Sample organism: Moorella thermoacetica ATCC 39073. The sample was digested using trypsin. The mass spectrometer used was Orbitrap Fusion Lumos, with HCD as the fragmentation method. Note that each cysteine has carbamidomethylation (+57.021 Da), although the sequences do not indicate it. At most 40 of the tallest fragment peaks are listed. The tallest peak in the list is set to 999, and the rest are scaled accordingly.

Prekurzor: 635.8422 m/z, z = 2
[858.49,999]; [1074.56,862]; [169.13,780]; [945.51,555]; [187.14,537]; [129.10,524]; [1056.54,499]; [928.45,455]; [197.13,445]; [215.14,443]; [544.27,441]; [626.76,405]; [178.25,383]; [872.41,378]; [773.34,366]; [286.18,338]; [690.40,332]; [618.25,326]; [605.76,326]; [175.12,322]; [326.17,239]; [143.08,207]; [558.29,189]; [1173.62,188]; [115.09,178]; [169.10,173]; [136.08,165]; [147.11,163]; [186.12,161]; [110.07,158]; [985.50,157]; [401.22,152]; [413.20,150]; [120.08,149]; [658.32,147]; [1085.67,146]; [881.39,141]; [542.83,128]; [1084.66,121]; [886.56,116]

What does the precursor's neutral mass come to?
The m/z less the proton mass (1.00728), all multiplied by 2, is 1269.670 Da.

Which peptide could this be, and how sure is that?
#1 PVESPAPGVVYR - high

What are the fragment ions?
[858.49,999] y8; [1074.56,862] y10; [169.13,780] a2; [945.51,555] y9; [187.14,537] ?; [129.10,524] ?; [1056.54,499] ?; [928.45,455] ?; [197.13,445] b2; [215.14,443] ?; [544.27,441] ?; [626.76,405] ?; [178.25,383] ?; [872.41,378] ?; [773.34,366] ?; [286.18,338] ?; [690.40,332] y6; [618.25,326] ?; [605.76,326] ?; [175.12,322] y1; [326.17,239] b3; [143.08,207] ?; [558.29,189] ?; [1173.62,188] y11; [115.09,178] ?; [169.10,173] int(PA); [136.08,165] immonium Y; [147.11,163] ?; [186.12,161] ?; [110.07,158] ?; [985.50,157] ?; [401.22,152] ?; [413.20,150] b4; [120.08,149] ?; [658.32,147] ?; [1085.67,146] ?; [881.39,141] ?; [542.83,128] ?; [1084.66,121] ?; [886.56,116] ?

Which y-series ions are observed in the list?
y1, y6, y8, y9, y10 and y11.

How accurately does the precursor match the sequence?
The theoretical value, m/z 635.8431, yields a relative error of -1.5 ppm.

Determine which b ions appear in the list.
b2, b3 and b4.